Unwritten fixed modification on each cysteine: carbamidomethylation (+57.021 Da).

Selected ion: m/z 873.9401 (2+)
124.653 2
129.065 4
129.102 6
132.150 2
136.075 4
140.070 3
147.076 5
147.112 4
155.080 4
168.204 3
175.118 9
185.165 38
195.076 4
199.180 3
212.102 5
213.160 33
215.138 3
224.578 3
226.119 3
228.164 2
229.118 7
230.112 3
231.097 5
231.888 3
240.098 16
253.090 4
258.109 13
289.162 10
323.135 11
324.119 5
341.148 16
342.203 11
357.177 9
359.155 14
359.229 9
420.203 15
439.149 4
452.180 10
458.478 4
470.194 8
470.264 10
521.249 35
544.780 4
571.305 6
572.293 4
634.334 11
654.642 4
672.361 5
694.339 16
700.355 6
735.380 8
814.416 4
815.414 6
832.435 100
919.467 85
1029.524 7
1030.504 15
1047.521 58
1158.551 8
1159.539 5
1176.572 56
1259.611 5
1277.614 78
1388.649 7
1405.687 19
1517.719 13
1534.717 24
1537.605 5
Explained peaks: y1 +R = 175.118; y2 +N = 289.162; y3 +M = 420.203; y4 +T = 521.249; y5 +L = 634.334; y6 +T = 735.380; y7 +P = 832.435; y8 +S = 919.467; y9 +Q = 1047.521; y10 +E = 1176.572; y11 +T = 1277.614; y12 +Q = 1405.687; y13 +E = 1534.717; b2 +IV = 213.160; b3 +E = 342.203; b4 +Q = 470.264; b5 +T = 571.305; b6 +E = 700.355; y7-H2O = 814.416; y7-NH3 = 815.414; y9-H2O = 1029.524; y9-NH3 = 1030.504; y10-H2O = 1158.551; y10-NH3 = 1159.539; y11-H2O = 1259.611; y12-NH3 = 1388.649; y12-H2O 2+ = 694.339; a2 = 185.165; a6 = 672.361; int. QT-H2O = 212.102; int. TL = 215.138; int. VE = 229.118; int. QT = 230.112; int. TE = 231.097; int. EQ-H2O = 240.098; int. EQ = 258.109; int. EQT-H2O = 341.148; int. VEQ = 357.177; int. EQT = 359.155
Best candidate: IVEQTEQSPTLTMNR (99%)
Modifications: none
Chemical formula: C72H123N21O27S
Calculated mass: 1745.8618 Da
Cleavages seen: 13 of 14
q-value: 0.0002
Organism: Anaerostipes caccae
Measured neutral mass: 1745.866 Da
Stretches of unproven order: I1-V2

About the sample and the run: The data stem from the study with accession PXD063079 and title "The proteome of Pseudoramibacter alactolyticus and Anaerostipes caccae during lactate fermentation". Species in the dataset: Anaerostipes caccae and Pseudoramibacter alactolyticus. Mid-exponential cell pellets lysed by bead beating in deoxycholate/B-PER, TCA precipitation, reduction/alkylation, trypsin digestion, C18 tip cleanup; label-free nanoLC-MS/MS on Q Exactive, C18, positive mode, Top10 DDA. Protease for the digest: trypsin. The fragmentation method was HCD, and the measurements were made on Q Exactive.